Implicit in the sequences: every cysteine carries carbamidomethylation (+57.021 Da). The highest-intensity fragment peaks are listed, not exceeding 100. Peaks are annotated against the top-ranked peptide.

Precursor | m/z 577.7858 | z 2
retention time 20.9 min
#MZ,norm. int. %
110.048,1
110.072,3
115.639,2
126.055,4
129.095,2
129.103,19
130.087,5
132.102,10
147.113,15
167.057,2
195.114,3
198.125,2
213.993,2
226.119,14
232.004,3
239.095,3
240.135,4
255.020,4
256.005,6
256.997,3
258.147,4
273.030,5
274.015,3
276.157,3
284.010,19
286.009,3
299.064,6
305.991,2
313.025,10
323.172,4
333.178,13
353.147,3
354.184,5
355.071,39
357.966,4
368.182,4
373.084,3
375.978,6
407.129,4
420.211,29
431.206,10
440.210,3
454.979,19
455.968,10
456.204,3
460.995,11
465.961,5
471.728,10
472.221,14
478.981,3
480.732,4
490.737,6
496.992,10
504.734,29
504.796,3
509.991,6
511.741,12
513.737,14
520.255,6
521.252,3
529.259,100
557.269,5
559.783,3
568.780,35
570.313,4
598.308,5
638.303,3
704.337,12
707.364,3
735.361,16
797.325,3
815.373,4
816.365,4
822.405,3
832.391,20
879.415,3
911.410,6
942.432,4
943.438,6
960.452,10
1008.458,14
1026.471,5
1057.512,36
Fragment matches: y9++ at 529.259; y9 at 1057.512; precursor-H2O++ at 568.780; y4 at 420.211; b9++ at 504.734; y7 at 832.391; y1-H2O at 129.103; b6 at 735.361; y1 at 147.113; int. PQ at 226.119; b9 at 1008.458; y8-NH3++ at 472.221; y3 at 333.178; y6 at 704.337; b8-H2O++ at 431.206; y8 at 960.452; y8-H2O++ at 471.728; y9-H2O++ at 520.255; y8-NH3 at 943.438; y5 at 557.269; b5 at 598.308; y1-NH3 at 130.087; b6++ at 368.182; y8-H2O at 942.432; b3 at 323.172; y2-H2O at 258.147; y8++ at 480.732; y7-NH3 at 815.373; imm. H at 110.072; b8 at 879.415; y2 at 276.157; a6 at 707.364; b2 at 195.114; b8++ at 440.210; b7 at 822.405; int. PQ-CO at 198.125
Candidate: PPQQFHSGEK - near certain
Mods: none | Calculated mass: 1153.5516 Da | Mass error: +4.7 ppm | Share of listed intensity explained: 62% | Protein match: Zinc finger protein 230 (ZNF230, Q9UIE0) | Organism: Homo sapiens

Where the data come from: Sample from Homo sapiens. These are HCD spectra.